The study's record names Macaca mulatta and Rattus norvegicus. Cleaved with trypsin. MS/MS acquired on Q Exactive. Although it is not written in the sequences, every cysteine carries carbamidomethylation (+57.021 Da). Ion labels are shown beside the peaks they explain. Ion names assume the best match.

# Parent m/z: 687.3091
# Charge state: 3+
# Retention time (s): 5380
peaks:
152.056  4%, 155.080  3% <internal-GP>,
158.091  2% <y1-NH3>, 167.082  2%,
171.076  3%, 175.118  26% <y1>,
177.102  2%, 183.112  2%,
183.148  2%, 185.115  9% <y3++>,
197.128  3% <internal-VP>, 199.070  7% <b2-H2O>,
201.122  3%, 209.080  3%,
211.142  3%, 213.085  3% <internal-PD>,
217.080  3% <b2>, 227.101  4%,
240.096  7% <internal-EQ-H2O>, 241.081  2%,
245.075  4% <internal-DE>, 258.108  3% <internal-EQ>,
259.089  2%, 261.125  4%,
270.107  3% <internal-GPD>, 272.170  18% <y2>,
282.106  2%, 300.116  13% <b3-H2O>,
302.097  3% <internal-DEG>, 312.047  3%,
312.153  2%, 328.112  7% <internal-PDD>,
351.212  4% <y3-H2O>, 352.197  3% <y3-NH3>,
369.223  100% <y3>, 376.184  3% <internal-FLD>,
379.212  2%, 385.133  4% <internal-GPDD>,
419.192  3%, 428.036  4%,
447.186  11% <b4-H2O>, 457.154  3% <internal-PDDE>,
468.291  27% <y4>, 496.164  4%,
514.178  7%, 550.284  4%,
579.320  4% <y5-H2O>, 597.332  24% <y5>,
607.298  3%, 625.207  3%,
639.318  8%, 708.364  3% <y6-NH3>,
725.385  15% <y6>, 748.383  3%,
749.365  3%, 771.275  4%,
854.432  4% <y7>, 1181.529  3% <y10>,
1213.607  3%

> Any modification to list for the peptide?
No modification to report.

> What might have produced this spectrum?
ESTFLDEGPDDEQEVPPR
Assignment confidence: 99%

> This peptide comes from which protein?
Microtubule associated protein 1A (MAP1A, F6VXP6, Macaca mulatta), residues 1913 to 1930 (other genes whose proteins hold it: 1).

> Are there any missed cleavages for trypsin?
Count: 0.

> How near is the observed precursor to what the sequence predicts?
Calculated m/z: 687.3079; error: +1.8 ppm.

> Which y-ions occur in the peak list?
y1, y2, y3, y4, y5, y6, y7 and y10.